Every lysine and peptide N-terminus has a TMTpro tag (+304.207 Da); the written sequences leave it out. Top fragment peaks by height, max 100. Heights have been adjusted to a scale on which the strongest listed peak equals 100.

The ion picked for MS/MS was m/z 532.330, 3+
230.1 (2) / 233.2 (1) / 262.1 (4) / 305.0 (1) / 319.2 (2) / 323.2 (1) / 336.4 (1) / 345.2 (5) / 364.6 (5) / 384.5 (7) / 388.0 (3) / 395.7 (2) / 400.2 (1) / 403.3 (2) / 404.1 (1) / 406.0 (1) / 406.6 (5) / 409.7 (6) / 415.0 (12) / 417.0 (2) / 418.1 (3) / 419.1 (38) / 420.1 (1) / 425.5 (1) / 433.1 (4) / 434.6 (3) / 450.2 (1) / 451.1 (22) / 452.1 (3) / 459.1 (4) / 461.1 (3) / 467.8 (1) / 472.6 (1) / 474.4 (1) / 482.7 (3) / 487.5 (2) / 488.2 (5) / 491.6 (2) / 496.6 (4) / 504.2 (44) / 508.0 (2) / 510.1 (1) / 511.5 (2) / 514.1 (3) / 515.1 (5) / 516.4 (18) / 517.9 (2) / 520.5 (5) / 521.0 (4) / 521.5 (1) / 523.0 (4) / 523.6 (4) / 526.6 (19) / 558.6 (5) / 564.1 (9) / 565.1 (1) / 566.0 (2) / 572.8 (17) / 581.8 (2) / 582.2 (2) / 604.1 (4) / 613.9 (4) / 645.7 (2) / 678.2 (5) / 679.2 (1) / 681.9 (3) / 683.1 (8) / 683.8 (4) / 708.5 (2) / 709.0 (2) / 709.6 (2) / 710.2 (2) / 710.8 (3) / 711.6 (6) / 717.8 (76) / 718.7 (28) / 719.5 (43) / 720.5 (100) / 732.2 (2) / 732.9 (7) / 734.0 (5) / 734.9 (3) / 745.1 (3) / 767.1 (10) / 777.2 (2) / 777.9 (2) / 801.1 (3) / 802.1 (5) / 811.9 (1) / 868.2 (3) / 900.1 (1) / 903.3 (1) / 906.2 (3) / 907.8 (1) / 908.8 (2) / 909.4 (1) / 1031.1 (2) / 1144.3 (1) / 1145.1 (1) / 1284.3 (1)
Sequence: RVEEVNIK
ID confidence: almost certain
Formula: C58[13C]14H125N15[15N]4O20
Calculated monoisotopic mass: 1593.9699 Da
Neutral mass: 1593.968 Da
Residues whose order the peaks leave open: V2-E3
Peaks accounted for: 409.7 (b4^2), 451.1 (y1), 452.1 (y1 13C), 459.1 (b5^2), 461.1 (b1), 516.4 (b6^2), 526.6 (parent-H2O^3), 564.1 (y2), 565.1 (y2 13C), 572.8 (b7^2), 678.2 (y3), 679.2 (y3 13C), 906.2 (y5)

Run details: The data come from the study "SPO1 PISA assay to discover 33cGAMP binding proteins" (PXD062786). Organism(s): Bacillus phage SPO1. Infected lysate plus ligand (200 µM) heated 48–58 °C; soluble fraction reduced, alkylated, precipitated, trypsin/LysC digested, TMTpro 16-plex labelled, pooled, high-pH fractionated (6); Orbitrap Eclipse with FAIMS, 180-min nanoLC, SPS-MS3 quantification. Sample details: material: phage-infected cell lysate; extract: soluble protein after heat treatment (PISA); multiplexed conditions: buffer control, 3′3′-cGAMP 200 µM, 3′3′-cGG 200 µM; heat gradient 48–58 °C. The proteins had been digested by trypsin. The fragmentation method was CID, and the measurements were made on Orbitrap Eclipse. Fragment masses are of low resolution, good to about 0.5 m/z.